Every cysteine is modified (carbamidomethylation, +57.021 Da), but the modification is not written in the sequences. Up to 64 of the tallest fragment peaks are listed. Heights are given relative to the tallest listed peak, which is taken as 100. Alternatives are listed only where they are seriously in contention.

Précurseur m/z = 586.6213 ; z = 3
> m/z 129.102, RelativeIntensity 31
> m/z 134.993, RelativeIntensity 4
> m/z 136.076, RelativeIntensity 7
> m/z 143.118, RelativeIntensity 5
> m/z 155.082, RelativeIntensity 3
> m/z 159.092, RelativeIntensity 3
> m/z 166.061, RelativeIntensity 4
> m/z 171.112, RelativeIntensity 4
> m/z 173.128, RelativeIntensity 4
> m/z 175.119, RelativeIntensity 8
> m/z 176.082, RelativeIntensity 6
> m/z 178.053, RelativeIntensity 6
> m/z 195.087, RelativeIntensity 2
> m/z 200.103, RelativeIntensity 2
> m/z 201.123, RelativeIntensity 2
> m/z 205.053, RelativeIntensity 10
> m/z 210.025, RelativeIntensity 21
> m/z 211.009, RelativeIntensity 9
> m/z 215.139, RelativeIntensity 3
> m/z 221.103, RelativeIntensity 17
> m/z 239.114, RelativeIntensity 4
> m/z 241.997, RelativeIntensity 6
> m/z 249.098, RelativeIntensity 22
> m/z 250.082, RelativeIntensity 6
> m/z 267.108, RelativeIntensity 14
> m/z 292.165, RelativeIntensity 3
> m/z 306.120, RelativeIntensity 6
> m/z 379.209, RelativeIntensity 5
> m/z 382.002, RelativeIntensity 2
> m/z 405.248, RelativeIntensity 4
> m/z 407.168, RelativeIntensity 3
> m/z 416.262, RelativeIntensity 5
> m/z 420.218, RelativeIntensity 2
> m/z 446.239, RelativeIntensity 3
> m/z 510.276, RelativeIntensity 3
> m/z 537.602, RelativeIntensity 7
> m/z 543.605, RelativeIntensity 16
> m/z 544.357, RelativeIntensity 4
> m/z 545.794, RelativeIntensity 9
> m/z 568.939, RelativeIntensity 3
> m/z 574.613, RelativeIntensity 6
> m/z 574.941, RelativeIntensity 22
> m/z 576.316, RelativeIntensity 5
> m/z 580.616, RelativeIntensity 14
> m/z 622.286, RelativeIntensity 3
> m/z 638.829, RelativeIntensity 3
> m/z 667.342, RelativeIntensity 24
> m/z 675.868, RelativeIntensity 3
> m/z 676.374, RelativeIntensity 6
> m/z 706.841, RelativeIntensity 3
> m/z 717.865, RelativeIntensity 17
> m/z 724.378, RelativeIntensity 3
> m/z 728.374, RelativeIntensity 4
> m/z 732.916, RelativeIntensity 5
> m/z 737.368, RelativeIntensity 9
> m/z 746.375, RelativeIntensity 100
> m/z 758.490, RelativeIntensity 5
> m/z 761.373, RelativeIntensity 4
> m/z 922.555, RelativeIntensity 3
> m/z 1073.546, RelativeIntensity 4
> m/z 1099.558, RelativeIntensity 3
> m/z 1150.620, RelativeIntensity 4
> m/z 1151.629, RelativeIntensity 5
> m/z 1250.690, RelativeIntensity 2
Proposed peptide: EHGTGWAQLRNEFGR [very strong]
Calculated monoisotopic mass: 1756.8394 Da
Error: +1.5 ppm
Bond coverage: 11 of 14
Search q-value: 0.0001
Neutral mass: 1756.842 Da
Order taken from the database: L9-R10, N11-E12, F13-G14
Ion assignments: y13++ (746.375); y11++ (667.342); b2-H2O (249.098); y12++ (717.865); y14+++ (543.605); b2 (267.108); precursor-H2O+++ (580.616); y13-H2O++ (737.368); y9++ (545.794); y1 (175.119); b3-H2O (306.120); y3 (379.209); y9-NH3 (1073.546); y6-NH3 (761.373); a2 (239.114); y5 (622.286); imm. W (159.092); y10++ (638.829); y8++ (510.276); y7++ (446.239); b4-H2O (407.168); int. AQ (200.103); int. HG (195.087)
Probable second peptide in the scan: YKITVNDYTIKAVAR/3 at m/z 585.67, with b2 (292.165); b3 (405.248); y4 (416.262); y5 (544.357); y7 (758.490); y10 (1150.620)

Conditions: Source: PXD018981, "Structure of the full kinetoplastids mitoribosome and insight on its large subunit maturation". Species in the dataset: Leishmania tarentolae and Trypanosoma cruzi cruzi. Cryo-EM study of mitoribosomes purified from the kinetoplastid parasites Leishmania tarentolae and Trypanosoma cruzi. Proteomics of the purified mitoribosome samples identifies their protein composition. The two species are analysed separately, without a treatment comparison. Protein digestion was performed with trypsin. MS used: Q Exactive.